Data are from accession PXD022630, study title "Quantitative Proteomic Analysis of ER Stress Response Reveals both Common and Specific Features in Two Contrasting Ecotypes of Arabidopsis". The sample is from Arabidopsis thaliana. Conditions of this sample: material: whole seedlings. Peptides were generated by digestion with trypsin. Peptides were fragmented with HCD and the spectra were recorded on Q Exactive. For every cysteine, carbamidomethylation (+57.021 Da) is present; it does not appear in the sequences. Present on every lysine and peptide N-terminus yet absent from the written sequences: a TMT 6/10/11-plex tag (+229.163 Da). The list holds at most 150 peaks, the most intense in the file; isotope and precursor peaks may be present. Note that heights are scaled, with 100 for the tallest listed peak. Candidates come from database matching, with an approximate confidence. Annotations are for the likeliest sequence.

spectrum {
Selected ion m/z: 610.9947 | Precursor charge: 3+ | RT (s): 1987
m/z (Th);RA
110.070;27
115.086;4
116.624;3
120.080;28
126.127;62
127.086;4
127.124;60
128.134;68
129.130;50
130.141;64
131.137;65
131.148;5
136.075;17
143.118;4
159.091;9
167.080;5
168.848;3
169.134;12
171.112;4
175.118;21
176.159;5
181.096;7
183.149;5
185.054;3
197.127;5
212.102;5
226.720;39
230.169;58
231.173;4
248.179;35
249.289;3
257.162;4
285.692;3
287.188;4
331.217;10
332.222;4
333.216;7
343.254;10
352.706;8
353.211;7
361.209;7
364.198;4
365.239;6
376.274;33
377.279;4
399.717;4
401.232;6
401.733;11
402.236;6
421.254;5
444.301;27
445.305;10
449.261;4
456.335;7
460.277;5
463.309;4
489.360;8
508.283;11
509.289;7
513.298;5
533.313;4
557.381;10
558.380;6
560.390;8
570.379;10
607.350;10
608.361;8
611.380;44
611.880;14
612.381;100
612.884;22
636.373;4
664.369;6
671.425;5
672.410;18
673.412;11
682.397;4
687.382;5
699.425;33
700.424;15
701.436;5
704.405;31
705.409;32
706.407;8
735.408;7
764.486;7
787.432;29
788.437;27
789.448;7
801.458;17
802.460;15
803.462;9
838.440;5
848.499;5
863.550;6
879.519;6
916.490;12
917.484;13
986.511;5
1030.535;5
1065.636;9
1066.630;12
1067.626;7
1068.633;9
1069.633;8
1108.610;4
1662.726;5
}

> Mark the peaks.
120.080 [Imm-F], 126.127 [tag reporter], 127.124 [tag reporter], 128.134 [tag reporter], 129.130 [tag reporter], 130.141 [tag reporter], 131.137 [tag reporter], 131.148 [tag reporter], 175.118 [y1], 230.169 [whole tag], 231.173 [whole tag M+1], 257.162 [y2-NH3], 331.217 [b1], 332.222 [b1 M+1], 352.706 [y6 2+], 353.211 [y6 2+ M+1], 401.232 [y7 2+], 421.254 [y3], 444.301 [b2], 445.305 [b2 M+1], 508.283 [y4], 509.289 [y4 M+1], 557.381 [b3], 558.380 [b3 M+1], 607.350 [y5], 608.361 [y5 M+1], 672.410 [b4], 673.412 [b4 M+1], 687.382 [y6-NH3], 704.405 [y6], 787.432 [b5], 788.437 [b5 M+1], 789.448 [b5 M+2], 801.458 [y7], 802.460 [y7 M+1], 803.462 [y7 M+2], 916.490 [b6], 917.484 [b6 M+1], 1030.535 [b7]

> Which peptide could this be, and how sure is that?
  TLIDDENPPVSFVR [99%]

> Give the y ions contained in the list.
y1, y3, y4, y5, y6 and y7.